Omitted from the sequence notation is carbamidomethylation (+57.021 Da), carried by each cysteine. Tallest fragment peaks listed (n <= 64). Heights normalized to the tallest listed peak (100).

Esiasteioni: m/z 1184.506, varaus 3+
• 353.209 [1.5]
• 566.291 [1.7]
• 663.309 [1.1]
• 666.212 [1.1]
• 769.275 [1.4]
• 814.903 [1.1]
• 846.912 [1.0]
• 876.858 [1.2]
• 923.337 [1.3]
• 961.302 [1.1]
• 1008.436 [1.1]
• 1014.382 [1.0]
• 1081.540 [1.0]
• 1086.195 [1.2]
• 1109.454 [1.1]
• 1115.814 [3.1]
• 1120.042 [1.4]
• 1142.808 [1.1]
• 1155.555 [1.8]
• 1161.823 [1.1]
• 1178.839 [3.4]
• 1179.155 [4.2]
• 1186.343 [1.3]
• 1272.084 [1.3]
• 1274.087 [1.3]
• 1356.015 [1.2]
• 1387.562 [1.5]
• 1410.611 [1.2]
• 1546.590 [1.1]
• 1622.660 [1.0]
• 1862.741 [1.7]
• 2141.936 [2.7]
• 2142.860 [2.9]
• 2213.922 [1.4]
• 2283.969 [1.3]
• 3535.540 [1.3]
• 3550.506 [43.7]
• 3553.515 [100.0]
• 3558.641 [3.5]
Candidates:
- AHCLSEVEHDTMPADLP(+15.99)AIAADFVEDQEVCK plus a calcium ion in place of two protons (+37.947 Da), site not determined 0.15
- AHCLSEVEHDTMP(+15.99)ADLPAIAADFVEDQEVCK, carrying a calcium ion in place of two protons (+37.947 Da) at an undetermined site 0.15
- AHCLSEVEHDTM(+15.99)PADLPAIAADFVEDQEVCK, carrying a calcium ion in place of two protons (+37.947 Da) at an undetermined site 0.05
- other 0.65
Positional isomers that this scan does not fully resolve.
Explained peaks for the first candidate: y5 (663.31) | p-NH3^3 (1178.84) | y12 (1410.61) | b19 (2141.94) | b21 (2283.97)

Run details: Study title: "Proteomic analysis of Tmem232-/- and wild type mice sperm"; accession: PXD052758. organism=Mus musculus. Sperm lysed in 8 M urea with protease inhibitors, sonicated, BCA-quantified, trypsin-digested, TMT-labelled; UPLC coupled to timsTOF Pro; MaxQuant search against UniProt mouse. Recorded for this sample: material: sperm from caudal epididymis; time: 8 weeks old; multiplexed genotypes: Tmem232 knockout and wild type. Digestion: trypsin. Acquired on timsTOF Pro. The peak lists were processed by MaxQuant, which moves fragments of known charge to their 1+ m/z.